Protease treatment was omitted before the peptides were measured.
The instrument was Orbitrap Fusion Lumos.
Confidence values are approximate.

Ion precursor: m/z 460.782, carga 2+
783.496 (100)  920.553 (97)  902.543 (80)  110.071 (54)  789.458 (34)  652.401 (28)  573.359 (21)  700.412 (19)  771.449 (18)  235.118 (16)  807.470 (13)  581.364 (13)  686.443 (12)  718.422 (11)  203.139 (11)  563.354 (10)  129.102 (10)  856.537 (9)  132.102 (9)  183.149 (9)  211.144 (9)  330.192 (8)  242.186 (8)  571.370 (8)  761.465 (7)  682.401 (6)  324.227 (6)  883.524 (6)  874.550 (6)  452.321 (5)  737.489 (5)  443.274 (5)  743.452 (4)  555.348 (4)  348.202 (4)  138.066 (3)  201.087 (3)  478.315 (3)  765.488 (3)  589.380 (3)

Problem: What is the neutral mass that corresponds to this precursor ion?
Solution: It comes to 919.549 Da, via (m/z − 1.00728) × 2.

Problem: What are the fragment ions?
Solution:
y_7	783.50
prec	920.55
immonium H	110.07
b_7	789.46
int. PIIKEA	652.40
y_5	573.36
b_6-H2O	700.41
b_7-H2O	771.45
b_2	235.12
int. PIIKE	581.36
y_6	686.44
b_6	718.42
y_2	203.14
y_1	132.10
int. PI-CO	183.15
int. PI	211.14
b_3-H2O	330.19
int. IK	242.19
b_5-H2O	571.37
a_7	761.47
int. PII	324.23
int. PIIK	452.32
b_4-H2O	443.27
y_5-H2O	555.35
b_3	348.20
int. EA	201.09
y_7-H2O	765.49
b_5	589.38

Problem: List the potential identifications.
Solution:
1. HPIIKEAL: confident, 99%

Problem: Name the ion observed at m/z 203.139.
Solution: The peak at m/z 203.139 comes from y_2, that is, the last 2 residues (AL), charge 1+.

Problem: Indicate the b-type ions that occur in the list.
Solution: b2, b3, b5, b6 and b7.

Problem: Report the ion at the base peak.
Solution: The peak at m/z 783.496 is assigned to y_7, which represents the last 7 residues (PIIKEAL), charge 1+.

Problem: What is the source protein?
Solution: Protein furry homolog-like (FRYL, O94915), residues 956 to 963.